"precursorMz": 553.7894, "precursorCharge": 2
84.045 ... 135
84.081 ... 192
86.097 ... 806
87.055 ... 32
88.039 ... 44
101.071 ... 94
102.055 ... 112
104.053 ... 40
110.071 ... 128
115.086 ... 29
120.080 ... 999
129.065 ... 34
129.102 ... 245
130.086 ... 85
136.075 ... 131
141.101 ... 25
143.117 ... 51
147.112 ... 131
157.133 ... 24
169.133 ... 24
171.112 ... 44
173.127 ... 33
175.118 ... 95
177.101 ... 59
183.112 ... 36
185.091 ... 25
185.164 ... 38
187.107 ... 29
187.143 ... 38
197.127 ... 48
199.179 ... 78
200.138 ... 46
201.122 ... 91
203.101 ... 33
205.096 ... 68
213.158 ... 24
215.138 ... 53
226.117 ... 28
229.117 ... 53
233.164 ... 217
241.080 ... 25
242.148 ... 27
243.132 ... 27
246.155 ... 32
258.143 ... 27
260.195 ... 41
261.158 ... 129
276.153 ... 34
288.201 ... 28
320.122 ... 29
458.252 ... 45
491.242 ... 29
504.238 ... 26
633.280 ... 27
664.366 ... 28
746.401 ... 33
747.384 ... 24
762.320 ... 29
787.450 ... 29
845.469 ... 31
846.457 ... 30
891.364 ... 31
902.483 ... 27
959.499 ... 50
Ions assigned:
y_1 +K: 147.11
y_2 +I: 260.20
y_7: 787.45
y_8 +D: 902.48
y_9 +G: 959.50
b_2 +FG: 205.10
b_3 +D: 320.12
y_1-H2O: 129.10
y_1-NH3: 130.09
a_2: 177.10
internal AV-CO: 143.12
internal AV: 171.11
internal VE-CO: 201.12
internal EI-CO: 215.14
internal VE: 229.12
internal EI: 243.13
Imm-E-H2O: 84.05
Imm-K-NH3: 84.08
Imm-L/I: 86.10
Imm-D: 88.04
Imm-E: 102.06
Imm-F: 120.08
Shortlist: {"FGDDAVEIIK": "99%"}
Modified residues: none
Elemental formula: C50H79N11O17
Calculated mass: 1105.5655 Da
Precursor mass error: -1.2 ppm
Bond coverage: 5 of 9
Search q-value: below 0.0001
From protein: Dedicator of cytokinesis 6 (DOCK6, A0A671V0T5)
Taxon: Sparus aurata

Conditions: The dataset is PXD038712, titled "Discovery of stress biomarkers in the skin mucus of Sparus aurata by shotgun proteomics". Source species: Sparus aurata. Sample details: material: skin mucus; treatment: repeated net-handling. The protease used was trypsin. The spectra were recorded on Q Exactive.